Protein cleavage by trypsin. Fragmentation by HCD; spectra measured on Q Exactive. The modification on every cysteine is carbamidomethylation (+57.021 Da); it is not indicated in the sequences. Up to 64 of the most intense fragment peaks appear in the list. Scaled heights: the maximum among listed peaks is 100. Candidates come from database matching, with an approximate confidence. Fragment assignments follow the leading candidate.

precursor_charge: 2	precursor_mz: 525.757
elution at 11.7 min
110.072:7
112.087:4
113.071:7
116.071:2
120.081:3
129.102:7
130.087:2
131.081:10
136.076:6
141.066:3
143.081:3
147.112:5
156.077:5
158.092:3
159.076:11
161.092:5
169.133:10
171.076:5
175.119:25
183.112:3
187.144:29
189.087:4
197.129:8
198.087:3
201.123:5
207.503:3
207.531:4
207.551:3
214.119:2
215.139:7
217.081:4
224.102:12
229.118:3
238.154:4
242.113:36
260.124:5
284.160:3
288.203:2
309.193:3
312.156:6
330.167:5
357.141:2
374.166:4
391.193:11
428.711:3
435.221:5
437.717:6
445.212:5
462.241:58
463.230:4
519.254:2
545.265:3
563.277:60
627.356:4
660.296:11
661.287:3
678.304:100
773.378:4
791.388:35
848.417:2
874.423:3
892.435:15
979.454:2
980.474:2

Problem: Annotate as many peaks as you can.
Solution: 175.119 = y1 | 391.193 = y3 | 563.277 = y5 | 678.304 = y6 | 791.388 = y7 | 892.435 = y8 | 159.076 = b2 | 260.124 = b3 | 158.092 = y1-NH3 | 374.166 = y3-NH3 | 545.265 = y5-H2O | 660.296 = y6-H2O | 773.378 = y7-H2O | 874.423 = y8-H2O | 437.717 = y8-H2O++ | 141.066 = b2-H2O | 242.113 = b3-H2O | 131.081 = a2 | 161.092 = internal-ST-CO | 171.076 = internal-ST-H2O | 187.144 = internal-TL-CO | 189.087 = internal-ST | 197.129 = internal-TL-H2O | 201.123 = internal-LD-CO | 215.139 = internal-TL | 217.081 = internal-DT | 229.118 = internal-LD | 312.156 = internal-TLD-H2O | 330.167 = internal-TLD | 112.087 = R-NH3 immonium

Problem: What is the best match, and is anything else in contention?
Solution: ASTLDTASER (almost certain)

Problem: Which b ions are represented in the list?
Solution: b2 and b3.